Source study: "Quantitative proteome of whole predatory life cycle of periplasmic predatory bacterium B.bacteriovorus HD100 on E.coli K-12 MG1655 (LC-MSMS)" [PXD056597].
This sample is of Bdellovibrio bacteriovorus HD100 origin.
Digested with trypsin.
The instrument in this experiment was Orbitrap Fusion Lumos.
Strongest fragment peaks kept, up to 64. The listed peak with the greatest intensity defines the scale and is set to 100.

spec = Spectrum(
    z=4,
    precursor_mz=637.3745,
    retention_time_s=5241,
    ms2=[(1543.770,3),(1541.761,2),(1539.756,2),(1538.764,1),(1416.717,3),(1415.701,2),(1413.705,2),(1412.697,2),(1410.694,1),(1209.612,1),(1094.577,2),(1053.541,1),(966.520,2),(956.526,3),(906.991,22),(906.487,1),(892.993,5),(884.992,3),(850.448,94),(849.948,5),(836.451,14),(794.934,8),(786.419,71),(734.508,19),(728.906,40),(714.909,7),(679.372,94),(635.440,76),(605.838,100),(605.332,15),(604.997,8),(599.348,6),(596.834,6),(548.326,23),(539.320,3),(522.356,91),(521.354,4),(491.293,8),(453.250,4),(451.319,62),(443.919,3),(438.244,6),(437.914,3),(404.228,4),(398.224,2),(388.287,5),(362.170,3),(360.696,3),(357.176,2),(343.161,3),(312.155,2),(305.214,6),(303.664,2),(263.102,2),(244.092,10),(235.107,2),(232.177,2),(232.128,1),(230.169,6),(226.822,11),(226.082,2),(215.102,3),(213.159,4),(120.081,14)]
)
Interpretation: [TMTpro]-WDGK[TMTpro]DFVDQLVLAK[TMTpro]
Probability: 99%
Elemental formula: C100[13C]21H191N21[15N]6O31 | Precursor error: -1.5 ppm | Matched intensity: 83% | Cleavages seen: 11 of 13 | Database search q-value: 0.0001 | Neutral mass: 2545.469 Da | Order not shown by the fragments: D2-K4
Ion assignments: b5^2 = 605.838, b9^2 = 850.448, b6^2 = 679.372, y2 = 522.356, y3 = 635.440, b8^2 = 786.419, y1 = 451.319, b7^2 = 728.906, b4^2 = 548.326, b10^2 = 906.991, y4 = 734.508, immonium F = 120.081, int(DQ) = 244.092, b1 = 491.293, b5-H2O^2 = 596.834, intact tag = 305.214, int(LV) = 213.159, b4-H2O^2 = 539.320, b11^2 = 956.526, int(VDQ) = 343.161, int(VD) = 215.102, int(DFV) = 362.170, int(DQL) = 357.176, int(DF) = 263.102, int(DF-CO) = 235.107